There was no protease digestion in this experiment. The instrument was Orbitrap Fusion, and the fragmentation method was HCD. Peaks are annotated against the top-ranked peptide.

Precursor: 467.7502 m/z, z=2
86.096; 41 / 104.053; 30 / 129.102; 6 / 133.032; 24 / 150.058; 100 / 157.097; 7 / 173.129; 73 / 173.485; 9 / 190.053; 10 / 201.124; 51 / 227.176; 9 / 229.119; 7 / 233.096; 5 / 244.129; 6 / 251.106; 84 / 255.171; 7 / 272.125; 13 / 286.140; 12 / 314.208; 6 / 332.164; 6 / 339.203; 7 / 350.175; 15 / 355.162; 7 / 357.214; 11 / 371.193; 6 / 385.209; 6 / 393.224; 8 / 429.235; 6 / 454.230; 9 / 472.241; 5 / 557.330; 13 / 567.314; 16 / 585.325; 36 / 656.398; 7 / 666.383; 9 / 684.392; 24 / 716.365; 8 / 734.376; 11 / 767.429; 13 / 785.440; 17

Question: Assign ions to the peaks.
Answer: y1 +M (150.058); y2 +T (251.106); y3 +V (350.175); y7 (734.376); b2 +SL (201.124); b3 +L (314.208); b4 +D (429.235); b6 +GV (585.325); b7 +V (684.392); b8 +T (785.440); y2-H2O (233.096); y3-H2O (332.164); y7-H2O (716.365); b6-H2O (567.314); b7-H2O (666.383); b8-H2O (767.429); a2 (173.129); a6 (557.330); a7 (656.398); internal GV-CO (129.102); internal GV (157.097); internal LL (227.176); internal LD (229.119); internal DGV (272.125); internal LDG (286.140); internal GVVT (357.214); internal DGVV (371.193); internal LDGV (385.209); imm(L/I) (86.096); imm(M) (104.053)

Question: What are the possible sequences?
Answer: SLLDGVVTM
Conf.: confident, 98%
Alternatives: none close

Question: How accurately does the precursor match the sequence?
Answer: A theoretical m/z of 467.7493 puts the error at +1.8 ppm.

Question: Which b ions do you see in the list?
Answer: b2, b3, b4, b6, b7 and b8.

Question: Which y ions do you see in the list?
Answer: y1, y2, y3 and y7.